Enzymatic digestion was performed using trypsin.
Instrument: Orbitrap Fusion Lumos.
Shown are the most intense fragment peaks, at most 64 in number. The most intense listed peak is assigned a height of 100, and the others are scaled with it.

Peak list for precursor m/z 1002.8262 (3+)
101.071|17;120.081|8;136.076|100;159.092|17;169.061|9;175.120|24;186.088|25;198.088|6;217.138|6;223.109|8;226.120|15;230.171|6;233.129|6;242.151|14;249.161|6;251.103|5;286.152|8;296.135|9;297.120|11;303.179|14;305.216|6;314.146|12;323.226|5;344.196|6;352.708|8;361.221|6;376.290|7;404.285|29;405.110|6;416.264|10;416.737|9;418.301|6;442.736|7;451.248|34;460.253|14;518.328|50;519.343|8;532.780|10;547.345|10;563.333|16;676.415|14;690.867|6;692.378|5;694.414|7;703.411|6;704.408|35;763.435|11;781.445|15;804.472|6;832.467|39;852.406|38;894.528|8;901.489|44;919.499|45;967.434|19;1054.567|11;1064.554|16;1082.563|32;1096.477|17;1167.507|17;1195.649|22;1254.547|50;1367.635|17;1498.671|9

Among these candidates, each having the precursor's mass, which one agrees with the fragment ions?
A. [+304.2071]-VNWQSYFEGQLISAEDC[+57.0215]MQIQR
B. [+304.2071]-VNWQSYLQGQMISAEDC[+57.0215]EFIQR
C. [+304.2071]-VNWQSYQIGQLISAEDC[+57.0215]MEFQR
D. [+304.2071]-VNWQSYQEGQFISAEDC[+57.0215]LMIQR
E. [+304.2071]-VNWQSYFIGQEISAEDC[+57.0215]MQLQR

B = [+304.2071]-VNWQSYLQGQMISAEDC[+57.0215]EFIQR. The counts of b and y ions that match are 9 for A, 19 for B, 9 for C, 9 for D and 9 for E.

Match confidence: near certain, 99%
Peak assignments: 136.076 (imm(Y)); 1254.547 (y(10)); 518.328 (b(2)); 919.499 (b(5)); 901.489 (b(5)-H2O); 832.467 (b(4)); 852.406 (y(6)); 704.408 (b(3)); 1082.563 (b(6)); 404.285 (b(1)); 186.088 (int(QG)); 175.120 (y(1)); 1195.649 (b(7)); 967.434 (y(7)); 1096.477 (y(8)); 159.092 (imm(W)); 1367.635 (y(11)); 101.071 (imm(Q)); 1167.507 (y(9)); 1064.554 (b(6)-H2O); 563.333 (y(4)); 303.179 (y(2)); 242.151 (int(LQ)); 676.415 (a(3)); 314.146 (int(QGQ)); 1054.567 (a(6)); 416.264 (y(3)); 1498.671 (y(12)); 286.152 (y(2)-NH3); 120.081 (imm(F)); 223.109 (int(SY-CO)); 376.290 (a(1)); 305.216 (tag ion); 804.472 (a(4)); 405.110 (int(EDC[+57.0215])); 692.378 (y(5)); 251.103 (int(SY))